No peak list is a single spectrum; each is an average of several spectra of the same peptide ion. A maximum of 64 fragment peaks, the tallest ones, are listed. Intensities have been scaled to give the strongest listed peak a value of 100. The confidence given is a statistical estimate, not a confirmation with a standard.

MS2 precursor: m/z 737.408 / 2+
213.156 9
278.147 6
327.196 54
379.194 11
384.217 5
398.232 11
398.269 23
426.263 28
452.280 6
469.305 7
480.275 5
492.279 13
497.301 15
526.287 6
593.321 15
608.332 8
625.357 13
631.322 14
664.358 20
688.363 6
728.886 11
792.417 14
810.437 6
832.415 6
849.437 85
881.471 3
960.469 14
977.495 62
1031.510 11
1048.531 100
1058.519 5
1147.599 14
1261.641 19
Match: VLNVAQGQATLTMK (near certain)
Modified residues: none; Chemical formula: C63H112N18O20S; Calculated monoisotopic mass: 1472.8021 Da; Bond coverage: 11 of 13; Order not shown by the fragments: V1-L2, M13-K14
Matched peaks: [(213.156, "b2"), (278.147, "y2"), (327.196, "b3"), (379.194, "y3"), (398.232, "int LNVA"), (398.269, "a4"), (426.263, "b4"), (469.305, "a5"), (480.275, "b5-NH3"), (492.279, "y4"), (497.301, "b5"), (593.321, "y5"), (608.332, "b6-NH3"), (625.357, "b6"), (631.322, "y12++"), (664.358, "y6"), (728.886, "prec-NH3++"), (792.417, "y7"), (810.437, "b8"), (832.415, "y8-NH3"), (849.437, "y8"), (881.471, "b9"), (960.469, "y9-NH3"), (977.495, "y9"), (1031.510, "y10-NH3"), (1048.531, "y10"), (1147.599, "y11"), (1261.641, "y12")]

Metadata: Sampled organism(s): Zea mays. Which fragmentation method? CID.